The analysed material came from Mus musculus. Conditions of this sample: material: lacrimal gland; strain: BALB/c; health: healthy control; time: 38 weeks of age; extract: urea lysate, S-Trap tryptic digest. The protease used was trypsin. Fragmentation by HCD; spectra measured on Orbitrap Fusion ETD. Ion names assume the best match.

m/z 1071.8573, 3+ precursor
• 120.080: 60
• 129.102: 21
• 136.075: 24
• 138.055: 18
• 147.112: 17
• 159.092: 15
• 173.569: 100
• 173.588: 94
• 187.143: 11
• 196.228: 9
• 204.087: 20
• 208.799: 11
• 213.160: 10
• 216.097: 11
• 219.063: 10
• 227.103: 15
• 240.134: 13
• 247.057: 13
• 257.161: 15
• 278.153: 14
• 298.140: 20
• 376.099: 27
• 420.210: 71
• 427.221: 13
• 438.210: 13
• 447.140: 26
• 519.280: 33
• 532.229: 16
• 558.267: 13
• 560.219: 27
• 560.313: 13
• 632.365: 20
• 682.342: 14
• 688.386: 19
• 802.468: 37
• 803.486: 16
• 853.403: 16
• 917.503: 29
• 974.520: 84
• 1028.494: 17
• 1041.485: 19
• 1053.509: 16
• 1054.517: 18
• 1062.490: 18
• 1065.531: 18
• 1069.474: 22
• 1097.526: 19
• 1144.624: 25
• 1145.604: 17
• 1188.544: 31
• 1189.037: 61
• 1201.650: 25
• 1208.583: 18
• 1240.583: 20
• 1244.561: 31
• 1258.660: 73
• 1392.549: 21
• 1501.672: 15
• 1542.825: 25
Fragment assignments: {"147.112": "y(1)", "420.210": "y(4)", "519.280": "y(5)", "632.365": "y(6)", "802.468": "y(8)", "917.503": "y(9)", "974.520": "y(10)", "1144.624": "y(12)", "1201.650": "y(13)", "1258.660": "y(14)", "1542.825": "y(18)", "1069.474": "b(12)", "1501.672": "b(18)", "129.102": "y(1)-H2O", "1041.485": "a(12)", "120.080": "imm. F"}
Match: FDGFGGGFGGGLGGGFGGGLGGGLGGGIGDGLLVGSEK
Confidence: 0.90
Molecular formula: C143H213N39O46
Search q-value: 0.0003
Protein match: Keratin, type I cytoskeletal 14 (Krt14, Q61781)
Residues: 85-122
Measured neutral mass: 3212.550 Da
Order not shown by the fragments: F1-L12, G13-G18, G19-L20, G21-L24, G27-I28, G31-L32, G35-E37